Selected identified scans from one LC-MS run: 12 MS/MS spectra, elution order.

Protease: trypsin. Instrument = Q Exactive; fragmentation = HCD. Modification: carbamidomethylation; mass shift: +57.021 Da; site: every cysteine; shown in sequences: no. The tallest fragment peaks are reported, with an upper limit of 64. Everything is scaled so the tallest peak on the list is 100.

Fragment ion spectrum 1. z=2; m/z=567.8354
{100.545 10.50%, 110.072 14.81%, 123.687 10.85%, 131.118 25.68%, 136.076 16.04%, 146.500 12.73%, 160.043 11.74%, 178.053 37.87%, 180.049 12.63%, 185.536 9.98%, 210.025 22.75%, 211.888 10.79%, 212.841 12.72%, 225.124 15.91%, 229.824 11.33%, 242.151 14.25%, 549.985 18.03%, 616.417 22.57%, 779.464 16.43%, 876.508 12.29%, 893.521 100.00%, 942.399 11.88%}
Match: LQNYTVLKR (highly likely)
Modifications: none
Cleavages seen: 3 of 8
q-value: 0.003
Observed mass: 1133.656 Da
Ions assigned:
| m/z | ion |
|---|---|
| 616.417 | y5 |
| 779.464 | y6 |
| 893.521 | y7 |
| 242.151 | b2 |
| 876.508 | y7-NH3 |
| 225.124 | b2-NH3 |
| 136.076 | Y immonium |

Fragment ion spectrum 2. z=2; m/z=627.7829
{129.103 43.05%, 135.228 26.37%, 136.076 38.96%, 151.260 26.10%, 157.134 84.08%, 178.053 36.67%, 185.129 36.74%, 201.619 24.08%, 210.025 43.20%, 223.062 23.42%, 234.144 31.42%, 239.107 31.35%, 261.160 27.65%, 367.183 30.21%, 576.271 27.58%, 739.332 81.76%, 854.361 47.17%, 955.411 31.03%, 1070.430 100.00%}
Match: ALDTDYSEANR (almost certain)
Modifications: none
Cleavages seen: 5 of 10
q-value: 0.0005
Observed mass: 1253.551 Da
Ions assigned:
| m/z | ion |
|---|---|
| 576.271 | y5 |
| 739.332 | y6 |
| 854.361 | y7 |
| 955.411 | y8 |
| 1070.430 | y9 |
| 185.129 | b2 |
| 157.134 | a2 |
| 136.076 | Y immonium |

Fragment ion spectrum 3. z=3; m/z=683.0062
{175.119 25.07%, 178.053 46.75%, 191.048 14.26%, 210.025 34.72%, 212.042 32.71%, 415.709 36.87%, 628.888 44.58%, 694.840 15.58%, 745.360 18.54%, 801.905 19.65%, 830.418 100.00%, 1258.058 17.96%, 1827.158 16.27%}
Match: GSSGVGLTAAVTTDPETGDRR (highly likely)
Modifications: none
Cleavages seen: 5 of 20
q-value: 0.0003
Observed mass: 2045.997 Da
Ions assigned:
| m/z | ion |
|---|---|
| 175.119 | y1 |
| 830.418 | y7 |
| 415.709 | y7++ |
| 694.840 | y13++ |
| 745.360 | y14++ |
| 801.905 | y15++ |

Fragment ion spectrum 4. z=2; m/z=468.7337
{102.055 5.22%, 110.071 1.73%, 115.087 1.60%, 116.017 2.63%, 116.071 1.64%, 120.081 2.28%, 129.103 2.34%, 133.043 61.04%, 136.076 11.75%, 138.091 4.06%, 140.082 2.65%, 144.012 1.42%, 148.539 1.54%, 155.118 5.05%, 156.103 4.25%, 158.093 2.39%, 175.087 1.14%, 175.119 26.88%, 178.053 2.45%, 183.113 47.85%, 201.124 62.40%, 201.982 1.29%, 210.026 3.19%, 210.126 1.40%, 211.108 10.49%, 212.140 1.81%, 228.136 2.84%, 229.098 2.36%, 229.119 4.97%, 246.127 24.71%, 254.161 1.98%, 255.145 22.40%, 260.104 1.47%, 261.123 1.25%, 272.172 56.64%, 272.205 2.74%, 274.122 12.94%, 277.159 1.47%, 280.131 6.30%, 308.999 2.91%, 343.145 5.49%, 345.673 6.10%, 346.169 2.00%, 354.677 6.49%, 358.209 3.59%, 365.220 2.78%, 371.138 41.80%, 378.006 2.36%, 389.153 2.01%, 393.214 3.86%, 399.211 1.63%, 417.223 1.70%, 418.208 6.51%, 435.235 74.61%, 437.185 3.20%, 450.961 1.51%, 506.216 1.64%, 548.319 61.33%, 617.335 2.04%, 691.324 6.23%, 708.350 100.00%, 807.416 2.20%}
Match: EVCLYPR (almost certain)
Modifications: only the fixed ones
Cleavages seen: 6 of 6
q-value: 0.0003
Observed mass: 935.453 Da
Ions assigned:
| m/z | ion |
|---|---|
| 175.119 | y1 |
| 272.172 | y2 |
| 435.235 | y3 |
| 548.319 | y4 |
| 708.350 | y5 |
| 354.677 | y5++ |
| 807.416 | y6 |
| 229.119 | b2 |
| 389.153 | b3 |
| 158.093 | y1-NH3 |
| 254.161 | y2-H2O |
| 255.145 | y2-NH3 |
| 417.223 | y3-H2O |
| 418.208 | y3-NH3 |
| 691.324 | y5-NH3 |
| 346.169 | y5-NH3++ |
| 211.108 | b2-H2O |
| 371.138 | b3-H2O |
| 102.055 | a1 |
| 201.124 | a2 |
| 246.127 | internal-CL-CO |
| 260.104 | internal-VC |
| 261.123 | internal-YP |
| 274.122 | internal-CL |
| 437.185 | internal-CLY |
| 133.043 | C(cam) immonium |
| 136.076 | Y immonium |

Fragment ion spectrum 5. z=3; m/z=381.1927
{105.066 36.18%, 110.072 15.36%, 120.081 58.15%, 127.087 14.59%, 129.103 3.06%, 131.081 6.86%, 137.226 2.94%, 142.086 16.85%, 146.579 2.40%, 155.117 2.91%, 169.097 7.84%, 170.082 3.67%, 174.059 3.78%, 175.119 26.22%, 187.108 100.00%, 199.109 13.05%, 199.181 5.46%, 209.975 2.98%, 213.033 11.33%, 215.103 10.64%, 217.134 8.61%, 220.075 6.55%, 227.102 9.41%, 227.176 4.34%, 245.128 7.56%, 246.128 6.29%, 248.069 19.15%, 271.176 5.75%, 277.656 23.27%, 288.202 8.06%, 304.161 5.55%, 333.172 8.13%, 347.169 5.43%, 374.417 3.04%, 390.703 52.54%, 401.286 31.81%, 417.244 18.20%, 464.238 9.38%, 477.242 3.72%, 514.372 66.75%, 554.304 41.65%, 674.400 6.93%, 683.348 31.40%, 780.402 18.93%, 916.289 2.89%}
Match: DVFPEHLER (almost certain)
Modifications: none
Cleavages seen: 7 of 8
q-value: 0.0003
Observed mass: 1140.556 Da
Ions assigned:
| m/z | ion |
|---|---|
| 175.119 | y1 |
| 304.161 | y2 |
| 417.244 | y3 |
| 554.304 | y4 |
| 277.656 | y4++ |
| 683.348 | y5 |
| 780.402 | y6 |
| 390.703 | y6++ |
| 464.238 | y7++ |
| 215.103 | b2 |
| 333.172 | y5-H2O++ |
| 187.108 | a2 |
| 199.109 | internal-PE-CO |
| 217.134 | internal-FP-CO |
| 227.102 | internal-PE |
| 245.128 | internal-FP |
| 110.072 | H immonium |
| 120.081 | F immonium |

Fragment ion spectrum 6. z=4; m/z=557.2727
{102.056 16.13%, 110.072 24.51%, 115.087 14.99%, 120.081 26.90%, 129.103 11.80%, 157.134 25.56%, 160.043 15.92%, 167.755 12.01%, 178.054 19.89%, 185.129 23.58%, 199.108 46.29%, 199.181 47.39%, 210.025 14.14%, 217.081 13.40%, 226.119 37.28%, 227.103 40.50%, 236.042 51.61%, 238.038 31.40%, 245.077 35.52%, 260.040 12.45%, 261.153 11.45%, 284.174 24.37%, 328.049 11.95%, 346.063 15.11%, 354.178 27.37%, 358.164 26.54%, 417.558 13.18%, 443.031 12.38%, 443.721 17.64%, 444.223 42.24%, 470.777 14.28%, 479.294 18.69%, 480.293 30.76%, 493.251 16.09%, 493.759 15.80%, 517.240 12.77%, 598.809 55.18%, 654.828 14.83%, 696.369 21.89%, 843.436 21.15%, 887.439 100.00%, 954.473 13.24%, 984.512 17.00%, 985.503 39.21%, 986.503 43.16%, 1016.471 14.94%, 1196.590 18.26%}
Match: LALNDDTASEPQQFSEPVHK (highly likely)
Modifications: none
Cleavages seen: 6 of 19
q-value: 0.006
Observed mass: 2225.062 Da
Ions assigned:
| m/z | ion |
|---|---|
| 284.174 | y2 |
| 480.293 | y4 |
| 696.369 | y6 |
| 843.436 | y7 |
| 598.809 | y10++ |
| 185.129 | b2 |
| 129.103 | y1-H2O |
| 954.473 | y8-NH3 |
| 157.134 | a2 |
| 354.178 | internal-PQQ |
| 102.056 | E immonium |
| 110.072 | H immonium |
| 120.081 | F immonium |

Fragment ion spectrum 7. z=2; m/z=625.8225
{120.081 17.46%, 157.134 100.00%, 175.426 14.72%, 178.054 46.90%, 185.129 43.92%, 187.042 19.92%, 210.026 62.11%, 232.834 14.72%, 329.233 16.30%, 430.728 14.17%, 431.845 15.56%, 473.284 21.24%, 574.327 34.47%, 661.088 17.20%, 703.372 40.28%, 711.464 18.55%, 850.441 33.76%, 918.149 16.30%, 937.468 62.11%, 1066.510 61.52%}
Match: AIESFETANLR (almost certain)
Modifications: none
Cleavages seen: 6 of 10
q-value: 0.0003
Observed mass: 1249.630 Da
Ions assigned:
| m/z | ion |
|---|---|
| 473.284 | y4 |
| 574.327 | y5 |
| 703.372 | y6 |
| 850.441 | y7 |
| 937.468 | y8 |
| 1066.510 | y9 |
| 185.129 | b2 |
| 157.134 | a2 |
| 120.081 | F immonium |

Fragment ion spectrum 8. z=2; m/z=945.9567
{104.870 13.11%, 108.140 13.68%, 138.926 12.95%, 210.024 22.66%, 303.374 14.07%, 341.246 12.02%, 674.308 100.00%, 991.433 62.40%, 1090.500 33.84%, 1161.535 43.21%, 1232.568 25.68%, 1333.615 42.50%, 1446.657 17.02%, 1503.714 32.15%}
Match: GSSGVGLTAAVTTDPETGDR (highly likely)
Modifications: none
Cleavages seen: 7 of 19
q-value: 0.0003
Observed mass: 1889.899 Da
Ions assigned:
| m/z | ion |
|---|---|
| 674.308 | y6 |
| 991.433 | y9 |
| 1090.500 | y10 |
| 1161.535 | y11 |
| 1232.568 | y12 |
| 1333.615 | y13 |
| 1503.714 | y15 |

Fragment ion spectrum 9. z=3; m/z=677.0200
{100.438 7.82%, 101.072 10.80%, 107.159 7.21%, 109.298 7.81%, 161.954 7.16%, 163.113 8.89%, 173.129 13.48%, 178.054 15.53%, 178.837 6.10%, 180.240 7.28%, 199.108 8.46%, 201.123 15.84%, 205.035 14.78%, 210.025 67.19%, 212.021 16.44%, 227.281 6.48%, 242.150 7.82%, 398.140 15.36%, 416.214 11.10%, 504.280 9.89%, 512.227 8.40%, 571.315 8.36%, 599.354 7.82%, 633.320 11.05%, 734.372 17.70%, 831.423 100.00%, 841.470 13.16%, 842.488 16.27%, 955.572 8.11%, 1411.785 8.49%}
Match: TVLQEVTQADIPTELSER (highly likely)
Modifications: none
Cleavages seen: 6 of 17
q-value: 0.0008
Observed mass: 2028.038 Da
Ions assigned:
| m/z | ion |
|---|---|
| 504.280 | y4 |
| 633.320 | y5 |
| 734.372 | y6 |
| 831.423 | y7 |
| 416.214 | y7++ |
| 201.123 | b2 |
| 571.315 | b5 |
| 173.129 | a2 |
| 199.108 | internal-PT |
| 242.150 | internal-LQ |
| 101.072 | Q immonium |

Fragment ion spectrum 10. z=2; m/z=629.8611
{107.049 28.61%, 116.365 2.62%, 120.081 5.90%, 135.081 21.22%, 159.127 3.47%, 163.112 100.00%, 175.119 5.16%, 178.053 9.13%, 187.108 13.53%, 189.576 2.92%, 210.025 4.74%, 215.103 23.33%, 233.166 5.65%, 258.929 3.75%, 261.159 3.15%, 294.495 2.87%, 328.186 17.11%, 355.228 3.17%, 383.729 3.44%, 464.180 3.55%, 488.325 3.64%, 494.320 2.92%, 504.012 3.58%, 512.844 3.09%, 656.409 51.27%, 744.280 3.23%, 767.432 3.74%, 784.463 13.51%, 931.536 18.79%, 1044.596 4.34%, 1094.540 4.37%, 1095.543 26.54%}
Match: DVLFQPATIVR (almost certain)
Modifications: none
Cleavages seen: 6 of 10
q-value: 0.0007
Observed mass: 1257.708 Da
Ions assigned:
| m/z | ion |
|---|---|
| 175.119 | y1 |
| 488.325 | y4 |
| 656.409 | y6 |
| 784.463 | y7 |
| 931.536 | y8 |
| 215.103 | b2 |
| 328.186 | b3 |
| 767.432 | y7-NH3 |
| 383.729 | y7-H2O++ |
| 187.108 | a2 |
| 120.081 | F immonium |

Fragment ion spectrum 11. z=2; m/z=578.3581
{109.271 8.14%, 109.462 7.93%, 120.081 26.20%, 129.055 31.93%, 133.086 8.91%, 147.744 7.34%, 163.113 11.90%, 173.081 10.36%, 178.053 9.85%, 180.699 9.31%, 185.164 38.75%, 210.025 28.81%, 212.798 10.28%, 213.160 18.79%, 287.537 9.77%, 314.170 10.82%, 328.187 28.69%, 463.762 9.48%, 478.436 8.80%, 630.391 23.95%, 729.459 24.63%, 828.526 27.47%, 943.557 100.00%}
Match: IVDVVTQLLR (highly likely)
Modifications: none
Cleavages seen: 4 of 9
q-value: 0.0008
Observed mass: 1154.702 Da
Ions assigned:
| m/z | ion |
|---|---|
| 630.391 | y5 |
| 729.459 | y6 |
| 828.526 | y7 |
| 943.557 | y8 |
| 213.160 | b2 |
| 328.187 | b3 |
| 463.762 | y8-NH3++ |
| 185.164 | a2 |
| 314.170 | internal-VDV |

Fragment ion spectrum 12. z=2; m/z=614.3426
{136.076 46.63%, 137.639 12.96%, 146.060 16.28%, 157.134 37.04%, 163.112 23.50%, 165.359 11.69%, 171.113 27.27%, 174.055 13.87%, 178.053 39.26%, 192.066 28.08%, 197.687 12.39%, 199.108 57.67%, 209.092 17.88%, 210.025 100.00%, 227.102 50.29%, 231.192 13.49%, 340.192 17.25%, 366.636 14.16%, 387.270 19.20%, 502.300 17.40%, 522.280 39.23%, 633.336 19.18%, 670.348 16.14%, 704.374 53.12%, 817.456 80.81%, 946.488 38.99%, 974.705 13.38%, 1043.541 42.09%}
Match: ALPELAMDVLR (almost certain)
Modifications: none
Cleavages seen: 6 of 10
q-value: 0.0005
Observed mass: 1226.671 Da
Ions assigned:
| m/z | ion |
|---|---|
| 387.270 | y3 |
| 502.300 | y4 |
| 633.336 | y5 |
| 704.374 | y6 |
| 817.456 | y7 |
| 1043.541 | y9 |
| 522.280 | y9++ |
| 157.134 | a2 |